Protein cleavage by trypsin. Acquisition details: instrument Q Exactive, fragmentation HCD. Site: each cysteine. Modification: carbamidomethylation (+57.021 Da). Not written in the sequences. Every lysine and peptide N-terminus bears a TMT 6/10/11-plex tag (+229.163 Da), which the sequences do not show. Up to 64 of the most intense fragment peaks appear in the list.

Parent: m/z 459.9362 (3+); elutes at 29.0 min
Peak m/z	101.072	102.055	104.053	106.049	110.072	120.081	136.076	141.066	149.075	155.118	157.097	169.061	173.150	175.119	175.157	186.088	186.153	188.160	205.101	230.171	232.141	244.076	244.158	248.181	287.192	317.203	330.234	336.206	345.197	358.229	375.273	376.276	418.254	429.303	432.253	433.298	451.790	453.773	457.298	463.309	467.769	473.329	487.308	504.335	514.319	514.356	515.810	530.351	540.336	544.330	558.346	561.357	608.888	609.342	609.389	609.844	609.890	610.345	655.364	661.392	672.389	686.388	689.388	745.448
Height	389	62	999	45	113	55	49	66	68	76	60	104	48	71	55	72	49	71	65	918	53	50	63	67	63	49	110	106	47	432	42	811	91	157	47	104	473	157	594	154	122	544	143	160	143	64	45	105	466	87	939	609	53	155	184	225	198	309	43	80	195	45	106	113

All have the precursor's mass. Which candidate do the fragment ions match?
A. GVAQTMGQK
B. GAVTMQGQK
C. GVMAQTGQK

Candidate B: GAVTMQGQK. The counts of b and y ions that match are 5 for A, 8 for B and 4 for C.

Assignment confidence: confident, 99%
Ion assignments: y1 376.276; y2 504.335; y3 561.357; b1 287.192; b2 358.229; b3 457.298; b4 558.346; b5 689.388; y2-NH3 487.308; y2-NH3++ 244.158; y3-NH3 544.330; y4-NH3 672.389; b4-H2O 540.336; a2 330.234; a3 429.303; a4 530.351; a5 661.392; int QG 186.088; immonium Q 101.072; immonium M 104.053; cleaved tag 230.171